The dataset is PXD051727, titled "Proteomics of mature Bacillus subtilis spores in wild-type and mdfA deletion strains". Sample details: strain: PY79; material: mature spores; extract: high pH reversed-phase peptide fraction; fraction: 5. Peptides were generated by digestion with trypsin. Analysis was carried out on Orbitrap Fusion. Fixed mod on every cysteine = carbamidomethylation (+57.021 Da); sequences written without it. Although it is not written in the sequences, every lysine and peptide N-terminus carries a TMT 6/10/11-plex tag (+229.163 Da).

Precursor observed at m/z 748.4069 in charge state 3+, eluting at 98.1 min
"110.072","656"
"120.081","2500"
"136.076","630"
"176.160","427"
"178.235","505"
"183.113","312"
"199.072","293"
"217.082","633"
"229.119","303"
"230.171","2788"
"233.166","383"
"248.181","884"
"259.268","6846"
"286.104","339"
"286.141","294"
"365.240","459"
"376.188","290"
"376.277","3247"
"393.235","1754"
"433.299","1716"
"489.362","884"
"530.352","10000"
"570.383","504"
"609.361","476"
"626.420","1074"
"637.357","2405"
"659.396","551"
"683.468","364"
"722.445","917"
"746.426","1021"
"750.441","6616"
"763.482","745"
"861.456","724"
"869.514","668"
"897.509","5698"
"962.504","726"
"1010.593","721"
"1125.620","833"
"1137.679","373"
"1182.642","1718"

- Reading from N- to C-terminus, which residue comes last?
  K, that is, lysine.

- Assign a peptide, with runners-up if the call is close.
  YPFLFIDGVTDSEPGK
Probability correct: 99%

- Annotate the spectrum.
  376.28 y_1 | 433.30 y_2 | 530.35 y_3 | 659.40 y_4 | 746.43 y_5 | 861.46 y_6 | 962.50 y_7 | 393.24 b_1 | 637.36 b_3 | 750.44 b_4 | 897.51 b_5 | 1010.59 b_6 | 1125.62 b_7 | 1182.64 b_8 | 365.24 a_1 | 609.36 a_3 | 722.45 a_4 | 869.51 a_5 | 199.07 internal TD-18 | 217.08 internal TD | 229.12 internal ID | 286.14 internal IDG | 376.19 internal FID | 120.08 immonium F | 136.08 immonium Y | 230.17 tag ion

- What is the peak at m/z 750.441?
  Peak m/z 750.441 -> b_4: the first 4 residues (YPFL), charge 1+.

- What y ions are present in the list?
  y1, y2, y3, y4, y5, y6 and y7.

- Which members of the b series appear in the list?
  b1, b3, b4, b5, b6, b7 and b8.